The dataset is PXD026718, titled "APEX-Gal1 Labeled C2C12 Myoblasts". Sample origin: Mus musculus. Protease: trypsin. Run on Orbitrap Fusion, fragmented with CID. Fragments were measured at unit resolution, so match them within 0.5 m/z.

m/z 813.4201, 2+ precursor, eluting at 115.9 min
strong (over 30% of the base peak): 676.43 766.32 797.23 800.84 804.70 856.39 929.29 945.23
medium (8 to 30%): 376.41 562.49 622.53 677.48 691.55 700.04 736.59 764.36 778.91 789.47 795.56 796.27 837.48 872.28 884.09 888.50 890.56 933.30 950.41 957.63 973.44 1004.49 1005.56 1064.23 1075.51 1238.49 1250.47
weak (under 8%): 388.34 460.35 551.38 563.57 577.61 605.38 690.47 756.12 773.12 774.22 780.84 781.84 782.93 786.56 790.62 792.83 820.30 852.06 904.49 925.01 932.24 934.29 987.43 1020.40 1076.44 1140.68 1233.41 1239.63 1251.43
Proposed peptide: NLC(cam)YANTINWK(tmt)
P(correct): 0.99
Alternatives: none in contention
Matched intensity: 37%
Bonds covered: 9 of 10
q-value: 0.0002
Protein: Epidermal growth factor receptor (Egfr, Q01279)
Precursor neutral mass: 1624.826 Da
Order not fixed by the main ion series: N1-L2
Annotated peaks: 376.41 [y1], 388.34 [b3], 551.38 [b4], 562.49 [y2], 563.57 [y2+i], 605.38 [b5-NH3], 622.53 [b5], 676.43 [y3], 677.48 [y3+i], 700.04 [y9^2], 736.59 [b6], 789.47 [y4], 790.62 [y4+i], 804.70 [precursor-H2O^2], 820.30 [b7-NH3], 837.48 [b7], 890.56 [y5], 933.30 [b8-NH3], 934.29 [b8-NH3+i], 950.41 [b8], 1004.49 [y6], 1005.56 [y6+i], 1075.51 [y7], 1076.44 [y7+i], 1238.49 [y8], 1239.63 [y8+i], 1250.47 [b10], 1251.43 [b10+i]